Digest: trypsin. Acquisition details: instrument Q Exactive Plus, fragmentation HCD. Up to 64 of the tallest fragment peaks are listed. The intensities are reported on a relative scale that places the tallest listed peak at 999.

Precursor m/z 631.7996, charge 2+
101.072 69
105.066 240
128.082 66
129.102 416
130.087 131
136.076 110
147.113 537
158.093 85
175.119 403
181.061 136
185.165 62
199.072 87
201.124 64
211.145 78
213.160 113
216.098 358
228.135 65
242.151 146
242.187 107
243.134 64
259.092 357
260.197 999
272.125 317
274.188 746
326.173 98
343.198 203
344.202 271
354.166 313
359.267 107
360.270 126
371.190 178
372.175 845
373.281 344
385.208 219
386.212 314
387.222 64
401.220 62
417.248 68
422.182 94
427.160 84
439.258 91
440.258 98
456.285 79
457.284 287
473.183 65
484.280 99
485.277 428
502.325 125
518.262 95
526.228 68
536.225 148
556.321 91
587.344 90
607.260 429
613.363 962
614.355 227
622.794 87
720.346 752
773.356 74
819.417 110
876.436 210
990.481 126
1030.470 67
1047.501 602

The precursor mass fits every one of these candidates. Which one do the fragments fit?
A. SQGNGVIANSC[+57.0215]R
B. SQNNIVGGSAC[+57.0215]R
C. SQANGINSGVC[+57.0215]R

A

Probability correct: 0.99
Peak assignments:
101.072  immonium Q
158.093  y1-NH3
175.119  y1
199.072  b2-NH3
216.098  b2
422.182  y3
427.160  b5-NH3
526.228  b6-NH3
536.225  y4
607.260  y5
622.794  precursor-H2O++
720.346  y6
819.417  y7
876.436  y8
990.481  y9
1030.470  y10-NH3
1047.501  y10